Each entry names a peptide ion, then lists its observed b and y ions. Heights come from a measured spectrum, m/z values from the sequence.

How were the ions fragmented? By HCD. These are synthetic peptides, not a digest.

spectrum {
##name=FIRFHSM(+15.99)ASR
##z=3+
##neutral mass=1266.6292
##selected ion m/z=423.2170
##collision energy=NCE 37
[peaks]
175.119=787 (y1)
261.160=93 (b2)
262.151=252 (y2)
284.131=25 (y5++)
333.188=1000 (y3)
351.198=318 (b5++)
352.661=26 (y6++)
394.714=222 (b6++)
417.261=600 (b3)
468.231=69 (b7++)
480.223=87 (y4)
503.750=40 (b8++)
560.788=35 (y9++)
564.329=175 (b4)
567.255=156 (y5)
701.388=190 (b5)
851.383=29 (y7)
}

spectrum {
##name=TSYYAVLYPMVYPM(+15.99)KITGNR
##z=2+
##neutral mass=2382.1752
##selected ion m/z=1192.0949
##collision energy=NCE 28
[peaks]
175.119=49 (y1)
586.251=215 (b5)
685.319=344 (b6)
711.865=116 (y12++)
793.397=142 (y13++)
798.403=320 (b7)
849.939=132 (y14++)
899.473=43 (y15++)
932.498=152 (y8)
934.992=61 (y16++)
961.467=213 (b8)
1095.562=172 (y9)
1422.723=1000 (y12)
1585.786=225 (y13)
1698.871=39 (y14)
}

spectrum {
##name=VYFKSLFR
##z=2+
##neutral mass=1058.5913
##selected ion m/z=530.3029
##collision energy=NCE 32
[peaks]
175.119=110 (y1)
263.139=367 (b2)
322.187=43 (y2)
325.703=96 (y5++)
399.237=358 (y6++)
410.207=23 (b3)
435.271=79 (y3)
480.769=493 (y7++)
522.303=737 (y4)
538.302=7 (b4)
625.334=9 (b5)
650.398=566 (y5)
738.419=9 (b6)
797.467=1000 (y6)
885.487=8 (b7)
960.530=131 (y7)
}

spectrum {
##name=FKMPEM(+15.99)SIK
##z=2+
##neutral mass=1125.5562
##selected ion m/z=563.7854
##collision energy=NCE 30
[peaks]
147.113=67 (y1)
260.197=6 (y2)
276.171=555 (b2)
347.229=20 (y3)
360.683=24 (y6++)
407.211=436 (b3)
426.204=29 (y7++)
490.251=154 (y8++)
494.264=52 (y4)
623.307=34 (y5)
720.360=1000 (y6)
851.400=878 (y7)
867.374=7 (b7)
979.495=22 (y8)
980.458=25 (b8)
}